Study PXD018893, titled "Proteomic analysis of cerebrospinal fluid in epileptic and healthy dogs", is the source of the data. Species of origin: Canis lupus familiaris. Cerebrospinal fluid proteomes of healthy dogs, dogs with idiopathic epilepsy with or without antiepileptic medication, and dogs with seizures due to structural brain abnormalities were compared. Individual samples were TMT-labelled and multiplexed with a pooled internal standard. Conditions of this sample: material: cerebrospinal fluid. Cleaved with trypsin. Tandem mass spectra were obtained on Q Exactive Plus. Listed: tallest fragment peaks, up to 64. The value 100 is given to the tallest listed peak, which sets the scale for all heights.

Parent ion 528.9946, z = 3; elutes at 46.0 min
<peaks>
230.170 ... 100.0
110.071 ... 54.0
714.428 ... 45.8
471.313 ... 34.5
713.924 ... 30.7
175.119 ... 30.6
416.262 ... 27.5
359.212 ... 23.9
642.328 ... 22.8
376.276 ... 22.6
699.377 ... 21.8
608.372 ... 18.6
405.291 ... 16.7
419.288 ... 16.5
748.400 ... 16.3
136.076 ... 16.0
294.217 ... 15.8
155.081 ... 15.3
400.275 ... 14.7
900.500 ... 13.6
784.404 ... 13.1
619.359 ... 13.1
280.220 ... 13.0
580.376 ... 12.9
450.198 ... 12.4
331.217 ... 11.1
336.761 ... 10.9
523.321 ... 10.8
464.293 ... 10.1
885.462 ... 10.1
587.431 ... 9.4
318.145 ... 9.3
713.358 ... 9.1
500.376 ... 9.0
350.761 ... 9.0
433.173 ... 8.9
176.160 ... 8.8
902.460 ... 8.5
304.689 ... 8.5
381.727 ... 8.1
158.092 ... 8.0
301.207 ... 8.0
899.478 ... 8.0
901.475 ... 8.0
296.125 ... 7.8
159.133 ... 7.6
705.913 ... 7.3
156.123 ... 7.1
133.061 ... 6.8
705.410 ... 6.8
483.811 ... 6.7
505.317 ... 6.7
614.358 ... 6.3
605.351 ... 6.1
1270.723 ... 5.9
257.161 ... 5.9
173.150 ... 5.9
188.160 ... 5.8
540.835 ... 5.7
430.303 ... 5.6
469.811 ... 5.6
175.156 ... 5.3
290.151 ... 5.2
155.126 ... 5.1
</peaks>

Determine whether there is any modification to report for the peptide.
Yes, the peptide carries a TMT 6/10/11-plex tag on the N-terminus, a TMT 6/10/11-plex tag on K1 and a TMT 6/10/11-plex tag on K7.

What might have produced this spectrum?
(+229.16)-K(+229.16)IHENEK(+229.16) [99%]

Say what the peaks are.
376.276 (y1 +K(+229.16)), 505.317 (y2 +E), 619.359 (y3 +N), 748.400 (y4 +E), 885.462 (y5 +H), 587.431 (b1 +(+229.16)-K(+229.16)), 294.217 (b1(2+)), 350.761 (b2(2+) +I), 419.288 (b3(2+) +H), 483.811 (b4(2+) +E), 540.835 (b5(2+) +N), 605.351 (b6(2+) +E), 523.321 (p-NH3(3+)), 110.071 (H immonium), 230.170 (tag ion)
Another precursor seems to contribute: (+229.16)-EPADAAVR/2 at m/z 529.30, with 175.119 (y1), 416.262 (y4), 642.328 (b4), 699.377 (y7), 784.404 (b6)